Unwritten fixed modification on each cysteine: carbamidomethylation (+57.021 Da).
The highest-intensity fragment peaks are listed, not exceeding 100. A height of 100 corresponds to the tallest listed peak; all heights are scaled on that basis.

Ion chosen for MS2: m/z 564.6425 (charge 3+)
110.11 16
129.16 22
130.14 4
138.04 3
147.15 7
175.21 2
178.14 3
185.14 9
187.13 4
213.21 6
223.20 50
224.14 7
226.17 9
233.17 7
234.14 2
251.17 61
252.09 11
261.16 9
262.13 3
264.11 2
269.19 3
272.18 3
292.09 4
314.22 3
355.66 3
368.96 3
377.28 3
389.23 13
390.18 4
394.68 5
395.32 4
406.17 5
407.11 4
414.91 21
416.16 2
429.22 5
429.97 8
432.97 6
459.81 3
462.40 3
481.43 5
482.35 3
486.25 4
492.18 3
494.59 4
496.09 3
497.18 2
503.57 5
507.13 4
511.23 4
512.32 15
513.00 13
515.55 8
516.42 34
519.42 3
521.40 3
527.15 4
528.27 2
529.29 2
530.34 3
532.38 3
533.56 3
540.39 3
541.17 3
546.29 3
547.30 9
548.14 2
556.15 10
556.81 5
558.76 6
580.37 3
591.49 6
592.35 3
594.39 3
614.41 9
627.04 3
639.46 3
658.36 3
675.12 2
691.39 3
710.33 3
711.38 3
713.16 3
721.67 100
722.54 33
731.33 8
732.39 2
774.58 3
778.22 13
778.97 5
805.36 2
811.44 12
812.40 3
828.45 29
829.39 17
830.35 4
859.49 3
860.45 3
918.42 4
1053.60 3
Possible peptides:
- HLPYKPKPPQETEK (prob. 0.99)
PTMs: none; Monoisotopic mass: 1690.9043 Da; Precursor error: +0.8 ppm; Backbone bonds with an ion: 8 of 13; Peptide ends: one end was not made by the enzyme; Residues whose order the peaks leave open: P3-Y4, P6-K7, P9-E11, T12-E13
Fragment annotation: 110.11 Imm-H; 129.16 y1-H2O; 147.15 y1; 223.20 a2; 251.17 b2; 377.28 y3; 414.91 y7(2+); 511.23 b4; 516.42 b13(3+); 639.46 b5; 721.67 y12(2+); 731.33 y6; 732.39 y6+i; 778.22 y13(2+); 811.44 y7-NH3; 812.40 y7-NH3+i; 828.45 y7; 829.39 y7+i; 1053.60 y9

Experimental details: The enzyme used for digestion was trypsin. Note that fragmentation was by HCD. Expect fragment mass errors of up to 0.5 m/z.